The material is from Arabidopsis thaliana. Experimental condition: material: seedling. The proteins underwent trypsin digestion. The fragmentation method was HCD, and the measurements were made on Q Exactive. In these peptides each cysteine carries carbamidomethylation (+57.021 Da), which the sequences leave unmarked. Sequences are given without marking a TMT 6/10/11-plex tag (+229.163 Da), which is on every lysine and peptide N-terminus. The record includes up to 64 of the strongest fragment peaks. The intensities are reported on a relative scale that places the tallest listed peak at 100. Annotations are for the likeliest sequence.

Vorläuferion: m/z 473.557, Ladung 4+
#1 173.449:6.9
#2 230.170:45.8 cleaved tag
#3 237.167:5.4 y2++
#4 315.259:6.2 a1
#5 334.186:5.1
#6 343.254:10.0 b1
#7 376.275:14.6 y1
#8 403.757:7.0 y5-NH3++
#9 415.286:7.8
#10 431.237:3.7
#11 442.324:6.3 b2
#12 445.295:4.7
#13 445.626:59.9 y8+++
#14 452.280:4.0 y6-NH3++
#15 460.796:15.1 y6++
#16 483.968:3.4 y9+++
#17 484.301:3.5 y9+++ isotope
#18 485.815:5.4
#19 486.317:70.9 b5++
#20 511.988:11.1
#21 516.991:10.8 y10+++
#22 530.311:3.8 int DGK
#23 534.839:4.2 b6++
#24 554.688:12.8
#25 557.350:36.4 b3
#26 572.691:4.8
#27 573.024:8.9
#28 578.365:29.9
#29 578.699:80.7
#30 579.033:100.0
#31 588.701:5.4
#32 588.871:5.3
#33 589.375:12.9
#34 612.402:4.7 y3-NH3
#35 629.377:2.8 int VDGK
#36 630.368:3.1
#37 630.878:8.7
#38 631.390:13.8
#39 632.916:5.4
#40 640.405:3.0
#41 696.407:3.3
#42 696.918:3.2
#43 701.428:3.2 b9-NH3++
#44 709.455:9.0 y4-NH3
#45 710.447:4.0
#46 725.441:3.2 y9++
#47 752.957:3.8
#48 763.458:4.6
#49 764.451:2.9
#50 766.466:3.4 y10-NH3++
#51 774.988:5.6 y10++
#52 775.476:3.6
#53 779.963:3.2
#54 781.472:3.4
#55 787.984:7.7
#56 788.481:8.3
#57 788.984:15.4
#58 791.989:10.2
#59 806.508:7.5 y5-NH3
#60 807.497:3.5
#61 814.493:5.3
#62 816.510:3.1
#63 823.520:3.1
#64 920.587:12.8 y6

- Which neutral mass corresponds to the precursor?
  1890.199 Da = 4 × (m/z − 1.00728).

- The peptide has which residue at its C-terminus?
  Lysine, written K.

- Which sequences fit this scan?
  LVDGKPPPRPK
Estimated probability: 0.99
Competing matches: nothing close

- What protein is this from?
  Eukaryotic translation initiation factor 3 subunit D (TIF3D1, P56820), residues 112 to 122; the same sequence is also encoded elsewhere (other genes: 4).

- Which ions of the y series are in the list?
  y1, y2, y6, y8, y9 and y10.

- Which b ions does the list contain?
  b1, b2, b3, b5 and b6.